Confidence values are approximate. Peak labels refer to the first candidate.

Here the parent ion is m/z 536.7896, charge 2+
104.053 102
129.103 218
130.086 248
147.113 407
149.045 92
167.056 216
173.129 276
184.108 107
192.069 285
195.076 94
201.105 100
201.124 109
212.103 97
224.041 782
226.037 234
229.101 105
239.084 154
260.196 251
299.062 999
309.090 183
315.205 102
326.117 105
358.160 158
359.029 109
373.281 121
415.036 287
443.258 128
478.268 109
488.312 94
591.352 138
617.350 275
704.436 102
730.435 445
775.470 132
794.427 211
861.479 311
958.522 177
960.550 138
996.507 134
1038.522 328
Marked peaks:
| m/z | ion |
|---|---|
| 147.113 | y1 +K |
| 260.196 | y2 +L |
| 373.281 | y3 +I |
| 488.312 | y4 +D |
| 617.350 | y5 +E |
| 730.435 | y6 +I |
| 861.479 | y7 +M |
| 958.522 | y8 +P |
| 212.103 | b2 +NP |
| 129.103 | y1-H2O |
| 130.086 | y1-NH3 |
| 195.076 | b2-NH3 |
| 326.117 | b3-NH3 |
| 184.108 | a2 |
| 358.160 | internal IED |
| 104.053 | immonium M |
Best match: NPMIEDILK
Reliability: confident, 99%
Modifications: none
Monoisotopic mass: 1071.5634 Da
Intensity explained: 37%
Bond coverage: 8 of 8
Protein match: Ribosome biogenesis GTPase A (rbgA, O31743)
Position in protein: 41-49

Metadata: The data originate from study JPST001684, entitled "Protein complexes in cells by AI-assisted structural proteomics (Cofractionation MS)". The sample originates from Bacillus subtilis subsp. subtilis str. 168. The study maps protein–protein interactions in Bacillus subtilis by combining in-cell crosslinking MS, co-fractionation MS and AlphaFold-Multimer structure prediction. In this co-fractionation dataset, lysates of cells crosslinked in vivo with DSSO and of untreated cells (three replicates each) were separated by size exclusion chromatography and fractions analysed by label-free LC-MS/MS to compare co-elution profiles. The sample: strain: 168. The digesting enzyme was trypsin. These spectra were measured on Q Exactive.